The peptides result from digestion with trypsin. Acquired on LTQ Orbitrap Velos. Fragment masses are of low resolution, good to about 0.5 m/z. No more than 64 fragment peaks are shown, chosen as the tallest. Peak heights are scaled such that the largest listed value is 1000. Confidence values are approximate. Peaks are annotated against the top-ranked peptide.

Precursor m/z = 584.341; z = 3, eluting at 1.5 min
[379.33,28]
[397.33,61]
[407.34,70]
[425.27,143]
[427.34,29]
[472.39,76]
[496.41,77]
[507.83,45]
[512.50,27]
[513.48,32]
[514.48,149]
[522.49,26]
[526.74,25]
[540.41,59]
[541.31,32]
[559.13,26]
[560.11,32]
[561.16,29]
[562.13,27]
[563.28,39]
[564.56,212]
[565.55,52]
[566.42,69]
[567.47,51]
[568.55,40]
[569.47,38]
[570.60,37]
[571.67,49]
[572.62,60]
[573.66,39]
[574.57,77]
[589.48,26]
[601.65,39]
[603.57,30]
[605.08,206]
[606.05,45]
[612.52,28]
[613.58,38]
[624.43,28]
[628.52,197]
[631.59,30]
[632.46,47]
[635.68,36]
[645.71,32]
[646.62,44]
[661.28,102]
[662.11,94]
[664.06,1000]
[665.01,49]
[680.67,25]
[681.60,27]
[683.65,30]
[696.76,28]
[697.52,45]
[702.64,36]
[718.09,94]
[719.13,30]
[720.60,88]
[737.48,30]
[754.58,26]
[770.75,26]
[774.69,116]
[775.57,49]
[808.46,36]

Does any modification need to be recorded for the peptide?
Yes. Modification entry: cyclisation to pyroglutamate on the N-terminus.

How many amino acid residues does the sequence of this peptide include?
The peptide has 16 residues.

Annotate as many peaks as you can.
b4+ 425.27
y14+++ 514.48
y10++ 564.56
y11++ 628.52
y12++ 664.06
y13++ 720.60
b8+ 808.46

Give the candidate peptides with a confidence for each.
[-17.0265]-QVTIAQLADVKPLLMK, near certain

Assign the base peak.
m/z 664.06 is y12++: the last 12 residues (AQLADVKPLLMK), charge 2+.

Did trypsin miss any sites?
Missed sites: 0.

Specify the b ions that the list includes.
b4 and b8.

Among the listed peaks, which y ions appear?
y10, y11, y12, y13 and y14.